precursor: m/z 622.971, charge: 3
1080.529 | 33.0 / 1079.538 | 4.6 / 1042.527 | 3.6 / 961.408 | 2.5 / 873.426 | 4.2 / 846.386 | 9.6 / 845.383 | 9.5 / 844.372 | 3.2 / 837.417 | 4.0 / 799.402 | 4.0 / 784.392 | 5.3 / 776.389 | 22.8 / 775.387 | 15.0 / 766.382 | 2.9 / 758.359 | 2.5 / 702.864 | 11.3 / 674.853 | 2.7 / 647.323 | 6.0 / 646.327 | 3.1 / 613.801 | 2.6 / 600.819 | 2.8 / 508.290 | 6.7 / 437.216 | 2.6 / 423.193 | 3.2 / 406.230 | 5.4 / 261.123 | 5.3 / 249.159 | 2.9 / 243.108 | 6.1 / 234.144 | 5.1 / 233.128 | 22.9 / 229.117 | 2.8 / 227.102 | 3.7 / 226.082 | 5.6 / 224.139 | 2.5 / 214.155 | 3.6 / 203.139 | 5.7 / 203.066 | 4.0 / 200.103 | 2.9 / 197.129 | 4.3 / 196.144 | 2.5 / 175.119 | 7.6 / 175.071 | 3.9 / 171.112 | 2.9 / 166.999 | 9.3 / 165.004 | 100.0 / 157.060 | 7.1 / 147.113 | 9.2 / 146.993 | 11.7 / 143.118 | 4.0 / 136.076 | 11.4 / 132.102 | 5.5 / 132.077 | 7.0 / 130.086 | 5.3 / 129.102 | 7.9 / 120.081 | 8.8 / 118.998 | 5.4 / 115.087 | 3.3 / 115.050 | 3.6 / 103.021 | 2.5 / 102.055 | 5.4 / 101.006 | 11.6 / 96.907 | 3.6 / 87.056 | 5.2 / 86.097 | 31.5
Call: SDPYGFAQQVRPDTASK, highly likely
Molecular formula: C81H123N23O28
Calculated monoisotopic mass: 1865.8908 Da
Backbone bonds with an ion: 7 of 16
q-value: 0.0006
Identified fragments: {"147.11": "y1 +K", "234.14": "y2 +S", "406.23": "y4 +TA", "600.82": "y11^2", "702.86": "y13^2 +GF", "784.39": "y14^2 +Y", "203.07": "b2 +SD", "129.10": "y1-H2O", "130.09": "y1-NH3", "775.39": "y14-H2O^2", "175.07": "a2", "120.08": "Imm-F", "136.08": "Imm-Y"}

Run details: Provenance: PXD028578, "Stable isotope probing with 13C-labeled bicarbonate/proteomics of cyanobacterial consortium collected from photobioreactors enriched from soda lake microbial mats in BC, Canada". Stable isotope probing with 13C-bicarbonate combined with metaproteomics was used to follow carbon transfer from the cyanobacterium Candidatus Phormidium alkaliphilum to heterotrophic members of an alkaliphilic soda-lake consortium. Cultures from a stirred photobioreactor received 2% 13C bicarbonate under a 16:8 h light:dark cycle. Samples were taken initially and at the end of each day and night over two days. Sample details: organism: cyanobacterial consortium (Candidatus Phormidium alkaliphilum with heterotrophic bacteria); material: cell pellet; treatment: 13C-bicarbonate (2% 13C); setting: stirred photobioreactor, 16:8 h light:dark. Enzyme used for proteolysis: trypsin. Peptides were fragmented with HCD and the spectra were recorded on Q Exactive.